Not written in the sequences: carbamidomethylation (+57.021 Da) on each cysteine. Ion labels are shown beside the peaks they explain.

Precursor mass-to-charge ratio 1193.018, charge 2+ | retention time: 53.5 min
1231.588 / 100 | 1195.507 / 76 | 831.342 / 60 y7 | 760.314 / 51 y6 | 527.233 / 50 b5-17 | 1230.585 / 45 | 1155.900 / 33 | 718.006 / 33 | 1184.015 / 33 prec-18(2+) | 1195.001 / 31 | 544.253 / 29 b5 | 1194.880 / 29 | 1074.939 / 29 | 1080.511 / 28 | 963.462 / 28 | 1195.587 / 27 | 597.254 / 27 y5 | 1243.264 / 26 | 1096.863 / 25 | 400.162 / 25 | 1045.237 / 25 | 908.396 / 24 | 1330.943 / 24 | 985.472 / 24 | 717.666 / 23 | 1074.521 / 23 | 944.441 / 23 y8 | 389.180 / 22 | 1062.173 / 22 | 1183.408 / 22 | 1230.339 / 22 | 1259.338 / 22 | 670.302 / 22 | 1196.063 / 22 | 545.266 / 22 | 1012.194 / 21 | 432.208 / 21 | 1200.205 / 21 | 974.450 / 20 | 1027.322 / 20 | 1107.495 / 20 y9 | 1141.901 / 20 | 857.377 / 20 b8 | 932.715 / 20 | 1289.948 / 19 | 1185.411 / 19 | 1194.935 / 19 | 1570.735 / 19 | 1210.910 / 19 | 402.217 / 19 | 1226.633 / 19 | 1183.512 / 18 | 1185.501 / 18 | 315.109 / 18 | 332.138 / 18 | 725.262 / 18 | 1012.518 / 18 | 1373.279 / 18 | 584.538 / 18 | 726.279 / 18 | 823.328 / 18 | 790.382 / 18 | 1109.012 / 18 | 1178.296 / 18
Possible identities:
1) CGLVNPESYEEYLAYDDGYK 90%
Elemental formula: C106H149N23O38S | Theoretical neutral mass: 2384.0155 Da | Explained intensity: 19% | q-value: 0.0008 | From protein: 4Fe-4S ferredoxin-type domain-containing protein (NEF87_001208, A0ABY6HN34) | Precursor neutral mass: 2384.021 Da | Residues whose order the peaks leave open: C1-N5, P6-S8, Y9-E11, D16-K20

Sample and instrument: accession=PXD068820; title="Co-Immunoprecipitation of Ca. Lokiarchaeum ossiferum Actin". Material from Candidatus Lokiarchaeum ossiferum was analysed. The protein sample was treated with trypsin for digestion. Acquired on timsTOF HT.